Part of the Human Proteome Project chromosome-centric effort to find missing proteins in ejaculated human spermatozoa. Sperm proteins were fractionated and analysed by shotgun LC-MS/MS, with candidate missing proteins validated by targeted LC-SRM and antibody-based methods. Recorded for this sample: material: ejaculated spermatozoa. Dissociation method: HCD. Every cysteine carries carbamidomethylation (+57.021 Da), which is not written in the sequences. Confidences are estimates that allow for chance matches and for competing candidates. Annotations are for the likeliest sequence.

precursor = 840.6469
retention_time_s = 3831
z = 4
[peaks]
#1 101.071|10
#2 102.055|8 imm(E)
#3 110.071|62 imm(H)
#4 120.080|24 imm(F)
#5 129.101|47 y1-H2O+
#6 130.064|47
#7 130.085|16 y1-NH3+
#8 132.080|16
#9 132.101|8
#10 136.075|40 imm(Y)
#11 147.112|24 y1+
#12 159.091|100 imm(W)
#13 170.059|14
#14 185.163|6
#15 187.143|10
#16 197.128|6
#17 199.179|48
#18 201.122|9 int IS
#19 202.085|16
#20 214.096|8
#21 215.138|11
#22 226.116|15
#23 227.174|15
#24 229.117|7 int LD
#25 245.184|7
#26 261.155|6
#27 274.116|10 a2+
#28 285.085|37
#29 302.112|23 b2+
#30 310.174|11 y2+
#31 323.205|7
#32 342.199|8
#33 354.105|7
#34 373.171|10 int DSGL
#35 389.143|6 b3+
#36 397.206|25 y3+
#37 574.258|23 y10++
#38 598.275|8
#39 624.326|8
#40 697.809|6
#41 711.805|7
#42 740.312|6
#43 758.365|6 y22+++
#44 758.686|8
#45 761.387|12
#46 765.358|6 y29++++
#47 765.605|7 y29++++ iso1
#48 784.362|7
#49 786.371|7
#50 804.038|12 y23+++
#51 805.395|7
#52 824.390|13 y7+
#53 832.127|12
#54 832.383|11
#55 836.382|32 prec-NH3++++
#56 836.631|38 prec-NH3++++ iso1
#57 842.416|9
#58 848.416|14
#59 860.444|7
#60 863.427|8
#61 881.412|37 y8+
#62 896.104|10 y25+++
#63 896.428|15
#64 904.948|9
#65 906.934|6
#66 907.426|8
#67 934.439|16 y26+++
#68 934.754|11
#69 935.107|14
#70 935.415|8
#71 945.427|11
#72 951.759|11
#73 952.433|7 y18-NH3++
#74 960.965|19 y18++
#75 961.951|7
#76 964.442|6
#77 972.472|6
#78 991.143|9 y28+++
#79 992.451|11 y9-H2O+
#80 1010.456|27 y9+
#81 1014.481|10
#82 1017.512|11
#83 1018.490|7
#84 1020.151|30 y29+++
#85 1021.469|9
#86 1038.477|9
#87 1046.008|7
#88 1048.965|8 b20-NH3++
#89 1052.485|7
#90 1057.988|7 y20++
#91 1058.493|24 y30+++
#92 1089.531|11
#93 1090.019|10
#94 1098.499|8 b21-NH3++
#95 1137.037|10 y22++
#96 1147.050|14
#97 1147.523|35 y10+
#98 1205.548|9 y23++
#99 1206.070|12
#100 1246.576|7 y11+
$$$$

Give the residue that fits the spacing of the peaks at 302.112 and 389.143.
Taking the difference yields 87.031, in agreement with serine (S), residue mass 87.032.

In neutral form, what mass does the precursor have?
Multiplying (m/z − 1.00728) by 4 gives a neutral mass of 3358.558 Da.

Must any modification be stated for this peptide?
No, there is none to report.

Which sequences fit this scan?
WDSGLDYLHGTGHGVGSFLNVHEGPCGISYK - 99%